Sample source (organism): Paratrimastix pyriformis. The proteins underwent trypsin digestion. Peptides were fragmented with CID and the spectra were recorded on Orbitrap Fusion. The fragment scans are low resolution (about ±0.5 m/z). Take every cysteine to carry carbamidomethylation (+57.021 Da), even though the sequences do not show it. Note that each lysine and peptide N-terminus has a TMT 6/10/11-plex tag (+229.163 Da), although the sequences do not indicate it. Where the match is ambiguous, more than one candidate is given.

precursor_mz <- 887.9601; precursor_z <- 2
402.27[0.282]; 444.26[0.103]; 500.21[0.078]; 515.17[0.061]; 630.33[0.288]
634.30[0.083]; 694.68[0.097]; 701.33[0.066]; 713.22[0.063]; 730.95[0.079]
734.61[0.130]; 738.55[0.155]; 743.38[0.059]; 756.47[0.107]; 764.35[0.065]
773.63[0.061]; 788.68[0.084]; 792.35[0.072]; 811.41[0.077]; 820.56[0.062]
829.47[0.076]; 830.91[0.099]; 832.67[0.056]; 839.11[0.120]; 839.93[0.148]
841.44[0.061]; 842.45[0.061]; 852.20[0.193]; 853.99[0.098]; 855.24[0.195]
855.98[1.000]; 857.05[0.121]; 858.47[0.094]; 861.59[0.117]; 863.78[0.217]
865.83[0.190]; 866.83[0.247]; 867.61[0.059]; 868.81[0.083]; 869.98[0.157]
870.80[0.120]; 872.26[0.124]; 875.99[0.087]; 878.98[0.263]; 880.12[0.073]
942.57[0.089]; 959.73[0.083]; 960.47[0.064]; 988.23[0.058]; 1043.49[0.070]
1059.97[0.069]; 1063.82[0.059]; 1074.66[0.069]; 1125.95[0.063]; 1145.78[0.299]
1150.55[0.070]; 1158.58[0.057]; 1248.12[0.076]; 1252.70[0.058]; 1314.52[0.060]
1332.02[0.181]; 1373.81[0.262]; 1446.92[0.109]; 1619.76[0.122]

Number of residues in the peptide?
Its length is 17 residues.

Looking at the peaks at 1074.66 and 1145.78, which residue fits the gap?
It works out to 71.12, which fits alanine (A) (residue mass 71.04).

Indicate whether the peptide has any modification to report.
No modifications to list.

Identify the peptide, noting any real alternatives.
1. VDADASATLGGADGAVR (99%)

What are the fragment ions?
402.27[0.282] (y_4); 444.26[0.103] (b_2); 500.21[0.078] (n/a); 515.17[0.061] (n/a); 630.33[0.288] (b_4)
634.30[0.083] (n/a); 694.68[0.097] (n/a); 701.33[0.066] (b_5); 713.22[0.063] (n/a); 730.95[0.079] (n/a)
734.61[0.130] (n/a); 738.55[0.155] (n/a); 743.38[0.059] (n/a); 756.47[0.107] (n/a); 764.35[0.065] (n/a)
773.63[0.061] (n/a); 788.68[0.084] (b_6); 792.35[0.072] (n/a); 811.41[0.077] (n/a); 820.56[0.062] (n/a)
829.47[0.076] (n/a); 830.91[0.099] (n/a); 832.67[0.056] (n/a); 839.11[0.120] (n/a); 839.93[0.148] (n/a)
841.44[0.061] (b_7-H2O); 842.45[0.061] (n/a); 852.20[0.193] (n/a); 853.99[0.098] (n/a); 855.24[0.195] (n/a)
855.98[1.000] (n/a); 857.05[0.121] (n/a); 858.47[0.094] (n/a); 861.59[0.117] (n/a); 863.78[0.217] (n/a)
865.83[0.190] (n/a); 866.83[0.247] (n/a); 867.61[0.059] (n/a); 868.81[0.083] (n/a); 869.98[0.157] (n/a)
870.80[0.120] (n/a); 872.26[0.124] (n/a); 875.99[0.087] (n/a); 878.98[0.263] (precursor-H2O++); 880.12[0.073] (n/a)
942.57[0.089] (b_8-H2O); 959.73[0.083] (n/a); 960.47[0.064] (b_8); 988.23[0.058] (n/a); 1043.49[0.070] (n/a)
1059.97[0.069] (n/a); 1063.82[0.059] (n/a); 1074.66[0.069] (y_12); 1125.95[0.063] (n/a); 1145.78[0.299] (y_13)
1150.55[0.070] (n/a); 1158.58[0.057] (n/a); 1248.12[0.076] (n/a); 1252.70[0.058] (n/a); 1314.52[0.060] (n/a)
1332.02[0.181] (y_15); 1373.81[0.262] (b_13); 1446.92[0.109] (y_16); 1619.76[0.122] (n/a)

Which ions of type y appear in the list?
y4, y12, y13, y15 and y16.